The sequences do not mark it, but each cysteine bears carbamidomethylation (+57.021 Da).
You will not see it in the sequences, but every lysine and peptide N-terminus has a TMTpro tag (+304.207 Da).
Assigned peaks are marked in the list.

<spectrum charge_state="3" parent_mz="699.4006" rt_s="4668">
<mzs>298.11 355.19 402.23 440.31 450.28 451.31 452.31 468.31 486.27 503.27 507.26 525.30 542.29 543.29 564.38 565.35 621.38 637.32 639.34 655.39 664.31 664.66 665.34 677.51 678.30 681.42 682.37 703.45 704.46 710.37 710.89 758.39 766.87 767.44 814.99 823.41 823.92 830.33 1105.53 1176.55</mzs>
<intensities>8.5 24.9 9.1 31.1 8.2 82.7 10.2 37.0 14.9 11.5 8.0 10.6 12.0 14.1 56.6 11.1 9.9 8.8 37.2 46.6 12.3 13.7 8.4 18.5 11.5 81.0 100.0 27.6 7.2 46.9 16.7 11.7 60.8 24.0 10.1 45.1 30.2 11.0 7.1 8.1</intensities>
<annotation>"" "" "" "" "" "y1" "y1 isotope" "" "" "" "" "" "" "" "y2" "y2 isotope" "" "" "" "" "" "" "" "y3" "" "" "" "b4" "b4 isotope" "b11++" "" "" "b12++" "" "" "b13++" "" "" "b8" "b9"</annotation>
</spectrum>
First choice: VEGLPSAM(ox)ANELLK, probability 90%
PTMs: oxidation on M8
Chemical formula: C80[13C]14H160N18[15N]4O28S
Explained intensity: 38%
Protein match: ATP synthase subunit alpha (atpA, A0A291QG55)
Organism: Streptomyces formicae
Observed mass: 2095.180 Da

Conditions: Organism: Streptomyces formicae. Experimental condition: material: whole-cell biomass; medium: SFM agar; time: 5 days growth. The proteins underwent trypsin digestion. Fragmentation by CID; spectra measured on Orbitrap Eclipse. Fragment tolerance: 0.5 m/z.